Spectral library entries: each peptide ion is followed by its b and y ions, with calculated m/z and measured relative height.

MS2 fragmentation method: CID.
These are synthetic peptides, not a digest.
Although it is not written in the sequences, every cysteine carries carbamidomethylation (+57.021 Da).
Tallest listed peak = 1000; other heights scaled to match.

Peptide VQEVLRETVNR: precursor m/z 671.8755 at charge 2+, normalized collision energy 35
228.134 / 229 b2
289.162 / 86 y2
357.177 / 314 b3
387.714 / 57 y6^2
388.230 / 57 y3
427.740 / 86 b7^2
456.245 / 57 b4
489.278 / 686 y4
493.791 / 1000 y8^2
527.798 / 29 b9^2
558.312 / 229 y9^2
584.820 / 29 b10^2
618.321 / 600 y5
622.341 / 114 y10^2
725.430 / 286 b6
774.422 / 57 y6
854.473 / 543 b7
887.506 / 57 y7
955.521 / 114 b8
986.574 / 57 y8
1054.589 / 314 b9
1168.632 / 743 b10

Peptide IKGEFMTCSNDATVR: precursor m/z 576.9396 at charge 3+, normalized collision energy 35
175.119 / 358 y1
188.121 / 12 y3^2
223.640 / 12 y4^2
242.186 / 86 b2
274.187 / 185 y2
281.153 / 25 y5^2
288.163 / 37 b5^2
299.208 / 74 b3
338.175 / 123 y6^2
353.683 / 86 b6^2
375.235 / 617 y3
381.691 / 222 y7^2
404.207 / 173 b7^2
428.250 / 210 b4
446.272 / 778 y4
461.706 / 679 y8^2
484.222 / 420 b8^2
512.230 / 827 y9^2
527.738 / 198 b9^2
561.299 / 975 y5
584.760 / 49 b10^2
642.273 / 1000 b11^2
651.284 / 210 y11^2
675.342 / 531 y6
677.792 / 123 b12^2
706.359 / 790 b6
715.806 / 37 y12^2
728.316 / 49 b13^2
744.316 / 346 y13^2
762.374 / 914 y7
777.850 / 136 b14^2
807.407 / 383 b7
808.364 / 210 y14^2
922.405 / 271 y8
967.438 / 136 b8
1023.452 / 99 y9
1054.470 / 86 b9

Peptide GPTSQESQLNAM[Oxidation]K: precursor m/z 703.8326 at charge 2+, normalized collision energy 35
256.129 / 100 b3
294.148 / 157 y2
343.161 / 57 b4
365.185 / 300 y3
471.220 / 143 b5
479.228 / 872 y4
532.756 / 43 y9^2
576.272 / 114 y10^2
592.312 / 500 y5
600.262 / 286 b6
626.796 / 86 y11^2
675.322 / 100 y12^2
687.294 / 243 b7
720.371 / 200 y6
807.403 / 1000 y7
815.353 / 186 b8
928.437 / 443 b9
936.445 / 914 y8
1042.480 / 200 b10
1064.504 / 314 y9
1113.517 / 157 b11
1151.536 / 414 y10
1252.584 / 129 y11
1260.552 / 143 b12

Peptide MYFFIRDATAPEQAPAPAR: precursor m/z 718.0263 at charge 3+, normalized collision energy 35
256.153 / 20 y5^2
343.209 / 50 y3
355.701 / 70 y7^2
414.246 / 40 y4
442.180 / 40 b3
468.749 / 870 y9^2
487.234 / 30 b7^2
504.267 / 150 y10^2
511.299 / 830 y5
522.752 / 30 b8^2
554.791 / 30 y11^2
573.276 / 70 b9^2
582.336 / 170 y6
589.248 / 40 b4
590.309 / 20 y12^2
608.795 / 240 b10^2
647.823 / 30 y13^2
657.321 / 20 b11^2
702.332 / 50 b5
710.394 / 130 y7
725.873 / 40 y14^2
782.416 / 80 y15^2
785.872 / 180 b13^2
821.390 / 1000 b14^2
839.437 / 40 y8
855.950 / 80 y16^2
858.433 / 20 b6
869.917 / 50 b15^2
905.435 / 50 b16^2
929.484 / 410 y17^2
936.490 / 460 y9
953.961 / 60 b17^2
973.460 / 20 b7
989.480 / 20 b18^2
1007.527 / 40 y10
1011.016 / 60 y18^2
1044.497 / 40 b8
1145.545 / 70 b9
1216.582 / 650 b10
1641.773 / 20 b14